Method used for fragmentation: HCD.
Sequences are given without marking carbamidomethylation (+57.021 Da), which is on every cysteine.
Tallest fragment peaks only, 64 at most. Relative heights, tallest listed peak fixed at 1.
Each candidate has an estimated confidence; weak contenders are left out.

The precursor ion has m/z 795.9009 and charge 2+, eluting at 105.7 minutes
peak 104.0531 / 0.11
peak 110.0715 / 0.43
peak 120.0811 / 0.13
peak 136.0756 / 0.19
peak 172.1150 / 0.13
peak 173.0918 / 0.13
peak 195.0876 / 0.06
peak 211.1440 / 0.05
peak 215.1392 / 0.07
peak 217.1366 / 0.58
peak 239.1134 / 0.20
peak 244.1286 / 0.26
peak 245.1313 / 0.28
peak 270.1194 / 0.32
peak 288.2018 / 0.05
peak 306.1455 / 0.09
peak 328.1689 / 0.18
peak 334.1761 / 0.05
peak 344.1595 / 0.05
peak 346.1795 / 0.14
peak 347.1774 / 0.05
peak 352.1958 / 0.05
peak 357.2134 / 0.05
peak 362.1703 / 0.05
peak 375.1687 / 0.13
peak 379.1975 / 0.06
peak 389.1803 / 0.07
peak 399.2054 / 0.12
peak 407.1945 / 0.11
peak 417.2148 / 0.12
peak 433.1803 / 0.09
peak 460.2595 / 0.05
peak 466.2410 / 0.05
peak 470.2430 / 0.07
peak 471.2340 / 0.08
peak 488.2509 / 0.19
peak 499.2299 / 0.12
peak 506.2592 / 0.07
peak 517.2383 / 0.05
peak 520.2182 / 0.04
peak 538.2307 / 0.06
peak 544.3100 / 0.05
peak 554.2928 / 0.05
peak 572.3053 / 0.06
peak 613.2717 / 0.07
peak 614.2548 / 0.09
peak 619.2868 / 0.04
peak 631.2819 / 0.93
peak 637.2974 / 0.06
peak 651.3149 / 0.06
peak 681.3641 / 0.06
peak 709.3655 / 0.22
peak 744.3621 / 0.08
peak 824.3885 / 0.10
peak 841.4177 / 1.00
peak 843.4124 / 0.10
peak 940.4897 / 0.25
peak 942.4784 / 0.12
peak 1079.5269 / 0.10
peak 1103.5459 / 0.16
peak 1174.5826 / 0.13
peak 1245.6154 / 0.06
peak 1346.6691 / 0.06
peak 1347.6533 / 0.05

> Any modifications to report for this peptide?
No.

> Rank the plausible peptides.
MITAAYVPLPTYHN
Confidence in the match: 99%
Next best: -

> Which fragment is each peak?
{"841.42": "y7+", "631.28": "y5+", "217.14": "a2+", "110.07": "imm H", "270.12": "y2+", "245.13": "b2+", "244.13": "internal TAA", "940.49": "y8+", "709.37": "internal PLPTYH", "136.08": "imm Y", "488.25": "b5+", "328.17": "b3-H2O+", "1103.55": "y9+", "346.18": "b3+", "1174.58": "y10+", "173.09": "internal TA", "399.21": "b4-H2O+", "499.23": "internal PTYH", "417.21": "b4+", "104.05": "imm M", "407.19": "internal TAAY", "824.39": "y7-NH3+", "614.25": "y5-NH3+", "433.18": "y3+", "306.15": "internal AAY", "744.36": "y6+", "613.27": "y5-H2O+", "215.14": "internal IT", "470.24": "b5-H2O+", "1245.62": "y11+", "572.31": "internal PLPTY", "651.31": "b6+", "1346.67": "y12+", "211.14": "internal PL", "460.26": "a5+", "357.21": "internal ITAA", "334.18": "internal AYV", "344.16": "internal PTY-H2O", "362.17": "internal PTY"}

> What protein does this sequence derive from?
RNA-binding protein 39 (RBM39, Q14498), residues 500 to 513.

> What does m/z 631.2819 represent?
The annotation at m/z 631.2819 is y5+, which stands for the last 5 residues (PTYHN), charge 1+.

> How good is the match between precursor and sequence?
The error is -2.5 ppm relative to the theoretical m/z of 795.9029.